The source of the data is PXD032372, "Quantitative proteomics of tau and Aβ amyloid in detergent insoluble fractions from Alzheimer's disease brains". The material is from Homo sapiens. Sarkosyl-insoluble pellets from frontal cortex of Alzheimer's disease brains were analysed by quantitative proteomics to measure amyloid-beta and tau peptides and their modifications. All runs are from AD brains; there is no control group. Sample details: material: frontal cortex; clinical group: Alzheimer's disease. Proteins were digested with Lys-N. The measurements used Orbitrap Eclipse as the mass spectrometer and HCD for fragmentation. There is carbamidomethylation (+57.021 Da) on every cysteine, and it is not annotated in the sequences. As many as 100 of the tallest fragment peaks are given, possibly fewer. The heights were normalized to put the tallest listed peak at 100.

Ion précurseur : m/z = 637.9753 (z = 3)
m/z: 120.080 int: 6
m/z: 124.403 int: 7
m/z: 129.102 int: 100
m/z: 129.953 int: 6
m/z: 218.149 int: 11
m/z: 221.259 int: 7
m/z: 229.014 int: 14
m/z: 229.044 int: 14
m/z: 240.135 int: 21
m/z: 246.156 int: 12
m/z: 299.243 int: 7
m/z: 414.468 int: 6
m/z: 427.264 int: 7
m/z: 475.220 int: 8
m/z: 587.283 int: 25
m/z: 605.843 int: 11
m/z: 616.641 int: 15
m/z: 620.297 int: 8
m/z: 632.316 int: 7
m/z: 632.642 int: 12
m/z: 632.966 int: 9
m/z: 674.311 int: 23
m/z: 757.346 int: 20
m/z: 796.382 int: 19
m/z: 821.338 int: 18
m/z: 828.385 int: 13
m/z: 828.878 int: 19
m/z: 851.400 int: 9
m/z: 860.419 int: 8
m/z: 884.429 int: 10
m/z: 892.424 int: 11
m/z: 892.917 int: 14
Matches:
1. KQFLSETEKM[Oxidation]SPEDRA (fairly confident)
PTMs: oxidation on M10
Precursor mass error: -0.2 ppm
Share of listed intensity explained: 41%
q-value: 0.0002
Taxon: Homo sapiens
Neutral mass: 1910.904 Da
Residues whose order the peaks leave open: F3-E8, P12-D14, R15-A16
Assigned peaks: 587.283 is y5; 674.311 is y6; 240.135 is b2-NH3; 757.346 is y7-CH4SO; 796.382 is y14-CH4SO++; 821.338 is y7; 616.641 is prec-CH4SO+++; 828.385 is y14++; 246.156 is y2; 892.424 is y15++; 475.220 is y8++; 860.419 is y15-CH4SO++; 120.080 is b2-H2O++